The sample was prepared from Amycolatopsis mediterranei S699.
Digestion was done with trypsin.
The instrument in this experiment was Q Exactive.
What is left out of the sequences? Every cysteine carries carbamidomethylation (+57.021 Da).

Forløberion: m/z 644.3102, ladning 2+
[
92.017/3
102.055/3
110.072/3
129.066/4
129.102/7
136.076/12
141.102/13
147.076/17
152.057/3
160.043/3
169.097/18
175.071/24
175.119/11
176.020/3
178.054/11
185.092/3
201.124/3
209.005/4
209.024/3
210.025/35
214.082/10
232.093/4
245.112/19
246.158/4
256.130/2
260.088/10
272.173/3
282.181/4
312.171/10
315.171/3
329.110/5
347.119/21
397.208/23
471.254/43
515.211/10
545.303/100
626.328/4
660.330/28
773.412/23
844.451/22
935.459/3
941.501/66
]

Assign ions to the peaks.
* 141.102 = internal PA-CO
* 147.076 = a2
* 169.097 = internal PA
* 175.071 = b2
* 175.119 = y1
* 214.082 = b3-H2O
* 232.093 = b3
* 260.088 = internal SGD
* 282.181 = internal PAL
* 329.110 = b4-H2O
* 347.119 = b4
* 397.208 = internal DPAL
* 471.254 = y9^2+
* 515.211 = b6
* 545.303 = y5
* 660.330 = y6
* 773.412 = y7
* 844.451 = y8
* 941.501 = y9

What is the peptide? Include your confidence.
1) SSGDPALDPATTR | 99%

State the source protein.
4-phosphopantetheinyl transferase (RAM_43145, A0A9R0UDM8), residues 185 to 197.